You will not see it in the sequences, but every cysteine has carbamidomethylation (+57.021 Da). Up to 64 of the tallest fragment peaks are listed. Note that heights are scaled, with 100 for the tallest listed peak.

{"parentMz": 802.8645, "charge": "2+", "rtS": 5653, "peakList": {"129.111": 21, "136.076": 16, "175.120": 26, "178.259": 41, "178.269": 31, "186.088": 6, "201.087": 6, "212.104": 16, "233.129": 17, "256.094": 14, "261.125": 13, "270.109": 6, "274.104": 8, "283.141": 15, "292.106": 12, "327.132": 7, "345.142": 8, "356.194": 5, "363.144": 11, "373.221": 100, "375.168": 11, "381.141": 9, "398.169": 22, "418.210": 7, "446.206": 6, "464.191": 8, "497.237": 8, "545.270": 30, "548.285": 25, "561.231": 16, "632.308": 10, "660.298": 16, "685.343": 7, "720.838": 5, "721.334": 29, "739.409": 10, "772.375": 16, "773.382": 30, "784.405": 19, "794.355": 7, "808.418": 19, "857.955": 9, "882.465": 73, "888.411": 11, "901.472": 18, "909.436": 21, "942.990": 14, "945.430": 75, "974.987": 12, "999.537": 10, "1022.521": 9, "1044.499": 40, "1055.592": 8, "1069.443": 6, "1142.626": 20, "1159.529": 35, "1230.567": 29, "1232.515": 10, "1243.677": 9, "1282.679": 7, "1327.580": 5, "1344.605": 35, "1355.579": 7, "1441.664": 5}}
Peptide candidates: {"YPNAN[Deamidated]VGDLDGDPTR": "near certain"}
Mods: deamidation on N5
Formula: C67H101N19O27
Mass error: +1.9 ppm
Protein: Cytochrome C oxidase, fixO chain protein (RHE_PD00295, Q8KLH6)
Residues: 200-214
Species: Rhizobium etli
Neutral mass: 1603.714 Da
Fragment ions:
m/z 136.076: immonium Y
m/z 175.120: y1
m/z 186.088: NA internal
m/z 212.104: PN internal
m/z 233.129: a2
m/z 261.125: b2
m/z 270.109: GDP internal
m/z 283.141: PNA internal
m/z 356.194: y3-17
m/z 373.221: y3
m/z 375.168: b3
m/z 398.169: PNAN[Deamidated] internal
m/z 418.210: a4
m/z 446.206: b4
m/z 497.237: PNAN[Deamidated]V internal
m/z 545.270: y5
m/z 561.231: b5
m/z 632.308: a6
m/z 660.298: b6
m/z 721.334: y14(2+)
m/z 773.382: y7
m/z 794.355: precursor-17(2+)
m/z 888.411: y8
m/z 945.430: b9
m/z 1044.499: y10
m/z 1159.529: y11
m/z 1230.567: y12
m/z 1232.515: b12
m/z 1327.580: y13-17
m/z 1344.605: y13
m/z 1441.664: y14

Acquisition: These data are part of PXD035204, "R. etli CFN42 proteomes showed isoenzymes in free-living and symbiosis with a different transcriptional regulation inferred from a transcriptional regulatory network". The sample derives from Rhizobium etli CFN 42. Experimental condition: strain: CFN42; material: bacteroids from root nodules; setting: symbiosis with Phaseolus vulgaris; time: 18 days post-inoculation. Digestion: trypsin. Acquired on LTQ with HCD.